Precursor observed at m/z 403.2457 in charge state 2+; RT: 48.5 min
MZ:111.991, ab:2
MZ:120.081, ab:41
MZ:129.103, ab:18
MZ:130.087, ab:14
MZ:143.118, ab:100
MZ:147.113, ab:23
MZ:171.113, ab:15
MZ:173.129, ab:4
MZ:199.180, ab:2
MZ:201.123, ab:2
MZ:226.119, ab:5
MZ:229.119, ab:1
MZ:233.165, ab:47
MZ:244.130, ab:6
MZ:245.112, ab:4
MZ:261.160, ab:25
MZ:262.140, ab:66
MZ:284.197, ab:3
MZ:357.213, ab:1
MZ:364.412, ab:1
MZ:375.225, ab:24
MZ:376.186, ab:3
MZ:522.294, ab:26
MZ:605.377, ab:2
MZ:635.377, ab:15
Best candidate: GLLFIDK
Posterior probability: 99%
Modifications: none | Molecular formula: C39H64N8O10 | Calculated monoisotopic mass: 804.4745 Da | Precursor mass error: +2.9 ppm | Share of listed intensity explained: 97% | Bonds covered: 5 of 6 | Residues the ladder does not order: G1-L2
Fragment ions: 120.081 imm F; 129.103 y1-H2O; 130.087 y1-NH3; 143.118 a2; 147.113 y1; 171.113 b2; 201.123 int. ID-CO; 229.119 int. ID; 233.165 int. LF-CO; 244.130 y2-H2O; 245.112 y2-NH3; 261.160 int. LF; 262.140 y2; 284.197 b3; 357.213 y3-H2O; 375.225 y3; 376.186 int. FID; 522.294 y4; 635.377 y5

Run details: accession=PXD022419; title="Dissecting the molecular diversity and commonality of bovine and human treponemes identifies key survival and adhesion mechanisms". Conditions of this sample: organism: Treponema pedis; material: cell pellet. Digested with trypsin. Instrument | Q Exactive.